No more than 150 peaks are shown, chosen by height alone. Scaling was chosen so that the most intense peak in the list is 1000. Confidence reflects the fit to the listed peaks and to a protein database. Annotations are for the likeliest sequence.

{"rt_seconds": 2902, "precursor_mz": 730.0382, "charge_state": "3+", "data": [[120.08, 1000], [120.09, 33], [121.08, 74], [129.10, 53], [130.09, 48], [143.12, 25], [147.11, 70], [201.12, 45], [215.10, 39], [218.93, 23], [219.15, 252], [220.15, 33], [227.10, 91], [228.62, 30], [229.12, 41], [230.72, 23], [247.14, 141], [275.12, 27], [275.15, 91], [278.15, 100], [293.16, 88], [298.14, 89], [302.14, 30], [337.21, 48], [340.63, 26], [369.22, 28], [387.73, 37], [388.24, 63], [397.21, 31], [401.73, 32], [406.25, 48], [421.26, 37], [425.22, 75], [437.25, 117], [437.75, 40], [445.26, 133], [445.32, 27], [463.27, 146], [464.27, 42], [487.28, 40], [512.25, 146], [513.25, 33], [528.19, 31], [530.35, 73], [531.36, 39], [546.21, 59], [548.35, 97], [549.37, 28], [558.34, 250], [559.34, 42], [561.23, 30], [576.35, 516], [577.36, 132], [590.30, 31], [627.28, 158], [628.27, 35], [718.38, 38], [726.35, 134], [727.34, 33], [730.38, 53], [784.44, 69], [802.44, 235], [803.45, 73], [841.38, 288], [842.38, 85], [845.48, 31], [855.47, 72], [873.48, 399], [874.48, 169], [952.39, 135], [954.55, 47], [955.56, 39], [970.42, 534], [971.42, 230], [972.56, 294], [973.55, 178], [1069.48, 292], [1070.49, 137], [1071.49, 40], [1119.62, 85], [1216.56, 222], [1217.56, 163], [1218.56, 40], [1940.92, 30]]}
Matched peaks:
- imm. F, 120.08
- imm. F iso1, 121.08
- y1-H2O, 129.10
- y1-NH3, 130.09
- y1, 147.11
- VE-CO internal, 201.12
- DV internal, 215.10
- VF-CO internal, 219.15
- VF-CO internal iso1, 220.15
- PE internal, 227.10
- VE internal, 229.12
- VF internal, 247.14
- b2-H2O, 275.15
- y2, 278.15
- b2, 293.16
- PEA internal, 298.14
- VDS internal, 302.14
- b6(2+), 337.21
- b3-H2O, 388.24
- GIPE internal, 397.21
- b7(2+), 401.73
- b3, 406.25
- HLGI internal, 421.26
- y3, 425.22
- b8(2+), 437.25
- b8(2+) iso1, 437.75
- b4-H2O, 445.26
- b4, 463.27
- b4 iso1, 464.27
- y4, 512.25
- y4 iso1, 513.25
- a5, 548.35
- b5-H2O, 558.34
- b5-H2O iso1, 559.34
- b5, 576.35
- b5 iso1, 577.36
- y5, 627.28
- y6, 726.35
- b7-H2O, 784.44
- b7, 802.44
- b7 iso1, 803.45
- y7, 841.38
- y7 iso1, 842.38
- a8, 845.48
- b8-H2O, 855.47
- b8, 873.48
- b8 iso1, 874.48
- y8-H2O, 952.39
- b9-H2O, 954.55
- b9-H2O iso1, 955.56
- y8, 970.42
- y8 iso1, 971.42
- b9, 972.56
- y9, 1069.48
- y9 iso1, 1070.49
- b10, 1119.62
- y10, 1216.56
- y10 iso1, 1217.56
- y10 iso2, 1218.56
Top hit: (ac)-LHLGIPEAVFVEDVDSFMK - 90%
Monoisotopic mass: 2187.0922 Da | Bond coverage: 17 of 18 | Observed mass: 2187.093 Da | Order not shown by the fragments: L1-H2

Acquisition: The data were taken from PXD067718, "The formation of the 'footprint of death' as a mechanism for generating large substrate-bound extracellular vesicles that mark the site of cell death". The sample was obtained from Homo sapiens. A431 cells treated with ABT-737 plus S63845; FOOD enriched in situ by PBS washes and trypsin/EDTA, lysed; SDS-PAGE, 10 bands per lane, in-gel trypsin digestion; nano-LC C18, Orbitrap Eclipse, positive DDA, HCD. Enzymatic digestion was performed using trypsin. The peptide ions were fragmented by HCD; the mass spectrometer was Orbitrap Eclipse.